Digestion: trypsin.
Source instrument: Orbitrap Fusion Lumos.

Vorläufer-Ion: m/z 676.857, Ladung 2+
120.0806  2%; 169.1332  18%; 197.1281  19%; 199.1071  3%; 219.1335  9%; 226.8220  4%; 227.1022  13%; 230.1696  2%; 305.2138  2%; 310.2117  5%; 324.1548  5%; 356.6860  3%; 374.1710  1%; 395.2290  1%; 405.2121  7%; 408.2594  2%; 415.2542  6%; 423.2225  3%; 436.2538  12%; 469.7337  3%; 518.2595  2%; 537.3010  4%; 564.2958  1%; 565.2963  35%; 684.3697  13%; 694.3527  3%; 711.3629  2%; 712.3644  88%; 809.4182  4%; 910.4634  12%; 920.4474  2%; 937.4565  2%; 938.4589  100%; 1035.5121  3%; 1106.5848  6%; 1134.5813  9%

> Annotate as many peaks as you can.
Imm-F	120.0806
PV-28 internal	169.1332
PV internal	197.1281
PE-28 internal	199.1071
y2	219.1335
PE internal	227.1022
cleaved tag	305.2138
PVI internal	310.2117
PEP internal	324.1548
EFP internal	374.1710
a1	408.2594
y4	415.2542
PEPV internal	423.2225
b1	436.2538
a2	537.3010
b2	565.2963
a3	684.3697
b3-18	694.3527
b3	712.3644
b4	809.4182
a5	910.4634
b5-18	920.4474
b5	938.4589
b6	1035.5121
a7	1106.5848
b7	1134.5813

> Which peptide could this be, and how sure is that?
[TMTpro]-MEFPEPVIS
Estimated confidence: 99%

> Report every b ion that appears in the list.
b1, b2, b3, b4, b5, b6 and b7.

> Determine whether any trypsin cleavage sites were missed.
None were missed.

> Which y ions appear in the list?
y2 and y4.

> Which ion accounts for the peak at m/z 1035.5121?
For m/z 1035.5121, the assignment is b6: the first 6 residues (MEFPEP), charge 1+.